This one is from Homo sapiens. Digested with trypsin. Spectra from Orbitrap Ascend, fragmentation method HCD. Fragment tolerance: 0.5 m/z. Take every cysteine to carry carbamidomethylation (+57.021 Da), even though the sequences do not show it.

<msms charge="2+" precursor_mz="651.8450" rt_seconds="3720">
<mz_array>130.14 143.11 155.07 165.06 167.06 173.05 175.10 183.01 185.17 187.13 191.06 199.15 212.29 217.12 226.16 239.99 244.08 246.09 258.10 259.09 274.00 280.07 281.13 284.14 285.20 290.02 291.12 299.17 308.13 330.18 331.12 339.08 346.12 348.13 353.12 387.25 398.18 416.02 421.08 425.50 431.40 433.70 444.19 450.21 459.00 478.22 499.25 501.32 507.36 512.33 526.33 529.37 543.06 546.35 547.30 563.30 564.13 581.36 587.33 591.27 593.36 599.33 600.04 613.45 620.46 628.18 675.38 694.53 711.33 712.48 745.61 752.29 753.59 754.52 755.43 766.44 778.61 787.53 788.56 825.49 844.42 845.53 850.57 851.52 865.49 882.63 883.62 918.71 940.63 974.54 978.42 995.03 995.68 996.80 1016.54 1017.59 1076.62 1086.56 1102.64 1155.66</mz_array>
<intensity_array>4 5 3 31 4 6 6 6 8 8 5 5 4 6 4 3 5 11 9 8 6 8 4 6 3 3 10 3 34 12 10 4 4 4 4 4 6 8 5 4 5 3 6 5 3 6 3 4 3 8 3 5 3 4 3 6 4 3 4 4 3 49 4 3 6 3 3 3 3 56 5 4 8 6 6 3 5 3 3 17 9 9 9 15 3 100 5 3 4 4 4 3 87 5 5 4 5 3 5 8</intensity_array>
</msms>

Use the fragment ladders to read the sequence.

The 2+ precursor ion, m/z 651.8450, has neutral mass 1301.675 Da.

From a start of water plus a proton (19.018), the y ions read from the C-terminal end:
y 185.17: +166.15 = a gap, left open
y 299.17: +114.00 = N
y 398.18: +99.01 = V
y 512.33: +114.15 = N
y 599.33: +87.00 = S
y 712.48: +113.15 = L/I
y 825.49: +113.01 = L/I
y 882.63: +57.14 = G
y 995.68: +113.05 = L/I
y 1155.66: +159.98 = C(+57.02)
What remains between the final y ion and the whole peptide (MH+)? 147.02 = F

The b ions, taken from the N-terminus, build up from a proton (1.007):
b2 308.13: +307.12 = a gap that could be C(+57.02) + F, or C(+57.02) + M(+15.99)
b4 478.22: +170.09 = a gap that could be A + V, or G + L/I
b5 591.27: +113.05 = L/I

Partial sequence: FCLGLLSNVN<166.15>. Mass does not tell L from I, so L stands for either.

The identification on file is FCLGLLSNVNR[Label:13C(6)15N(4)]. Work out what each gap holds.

- R[Label:13C(6)15N(4)]: calculated 166.109, observed 166.15
Whole peptide: calculated 1301.679 Da, measured 1301.675.

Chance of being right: 99%
Ions assigned:
  882.63 y(8)
  995.68 y(9)
  712.48 y(6)
  599.33 y(5)
  308.13 b(2)
  825.49 y(7)
  291.12 b(2)-NH3 or y(5)-H2O++
  185.17 y(1)
  512.33 y(4)
  1155.66 y(10)
  280.07 a(2)
  478.22 b(4)
  398.18 y(3)
  883.62 y(8) isotope
  996.80 y(9) isotope
  450.21 a(4)
  591.27 b(5)
  299.17 y(2)
  865.49 y(8)-NH3
  581.36 y(5)-H2O